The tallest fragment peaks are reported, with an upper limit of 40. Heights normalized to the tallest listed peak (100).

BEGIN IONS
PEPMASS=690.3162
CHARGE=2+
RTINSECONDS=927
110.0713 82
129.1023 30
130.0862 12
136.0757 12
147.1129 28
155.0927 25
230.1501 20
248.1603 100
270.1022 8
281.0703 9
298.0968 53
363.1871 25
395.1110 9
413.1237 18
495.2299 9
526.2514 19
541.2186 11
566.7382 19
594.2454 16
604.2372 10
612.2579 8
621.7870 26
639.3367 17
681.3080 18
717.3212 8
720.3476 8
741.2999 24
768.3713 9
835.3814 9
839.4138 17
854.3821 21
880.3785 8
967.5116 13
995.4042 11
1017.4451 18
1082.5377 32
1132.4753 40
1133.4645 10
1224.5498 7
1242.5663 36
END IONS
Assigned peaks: y1 147.11 | y2 248.16 | y3 363.19 | y4 526.25 | y5 639.34 | y6 768.37 | y7 839.41 | y8 967.51 | y9 1082.54 | y10 1242.57 | y10++ 621.79 | b2 298.10 | b3 413.12 | b4 541.22 | b5 612.26 | b6 741.30 | b7 854.38 | b8 1017.45 | b9 1132.48 | b9++ 566.74 | y1-H2O 129.10 | y1-NH3 130.09 | y2-H2O 230.15 | y10-H2O 1224.55 | b3-H2O 395.11 | b5-H2O 594.25 | a2 270.10 | precursor-H2O++ 681.31 | immonium H 110.07 | immonium Y 136.08
Hits:
- HC(+57.02)DKAELYDTK | 99%
Modifications: carbamidomethylation on C2; Chemical formula: C58H90N16O21S; Precursor error: -0.6 ppm; Order taken from the database: none

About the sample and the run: Experimental condition: run type: standard. Ion dissociation was performed by HCD. The peptides are synthetic standards.